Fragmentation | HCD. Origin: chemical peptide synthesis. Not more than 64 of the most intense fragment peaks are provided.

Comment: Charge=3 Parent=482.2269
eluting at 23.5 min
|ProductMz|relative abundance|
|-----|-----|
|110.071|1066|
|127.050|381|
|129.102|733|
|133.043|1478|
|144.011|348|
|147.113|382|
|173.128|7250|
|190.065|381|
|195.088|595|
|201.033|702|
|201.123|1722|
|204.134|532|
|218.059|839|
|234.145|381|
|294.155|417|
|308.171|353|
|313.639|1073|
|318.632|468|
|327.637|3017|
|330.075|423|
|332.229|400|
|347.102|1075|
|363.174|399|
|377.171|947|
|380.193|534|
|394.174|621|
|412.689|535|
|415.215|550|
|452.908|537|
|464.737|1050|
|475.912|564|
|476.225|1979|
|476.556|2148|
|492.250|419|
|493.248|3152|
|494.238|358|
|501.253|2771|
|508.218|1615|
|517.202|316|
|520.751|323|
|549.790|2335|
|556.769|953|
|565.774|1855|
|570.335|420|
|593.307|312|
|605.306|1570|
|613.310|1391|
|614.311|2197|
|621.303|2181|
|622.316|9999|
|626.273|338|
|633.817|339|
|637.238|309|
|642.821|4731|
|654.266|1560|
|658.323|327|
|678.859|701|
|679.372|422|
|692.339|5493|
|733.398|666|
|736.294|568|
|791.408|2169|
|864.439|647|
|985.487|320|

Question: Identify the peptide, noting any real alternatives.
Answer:
#1 C(+57.02)GEIGHVAINC(+57.02)SK, probability 0.99

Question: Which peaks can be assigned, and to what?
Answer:
* 147.11 = y1
* 234.15 = y2
* 394.17 = y3
* 508.22 = y4
* 621.30 = y5
* 692.34 = y6
* 791.41 = y7
* 464.74 = y8++
* 985.49 = y9
* 493.25 = y9++
* 549.79 = y10++
* 614.31 = y11++
* 642.82 = y12++
* 218.06 = b2
* 347.10 = b3
* 517.20 = b5
* 654.27 = b6
* 327.64 = b6++
* 377.17 = b7++
* 412.69 = b8++
* 129.10 = y1-H2O
* 605.31 = y11-H2O++
* 633.82 = y12-H2O++
* 318.63 = b6-H2O++
* 133.04 = a1
* 190.07 = a2
* 626.27 = a6
* 476.23 = precursor-H2O+++
* 476.56 = precursor-NH3+++
* 195.09 = internal GH
* 294.16 = internal GHV
* 308.17 = internal IGH
* 110.07 = H immonium

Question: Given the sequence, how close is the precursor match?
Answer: m/z calculated: 482.2272. Resulting error: -0.7 ppm.

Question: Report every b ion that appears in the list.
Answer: b2, b3, b5, b6, b7 and b8.

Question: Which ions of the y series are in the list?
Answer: y1, y2, y3, y4, y5, y6, y7, y8, y9, y10, y11 and y12.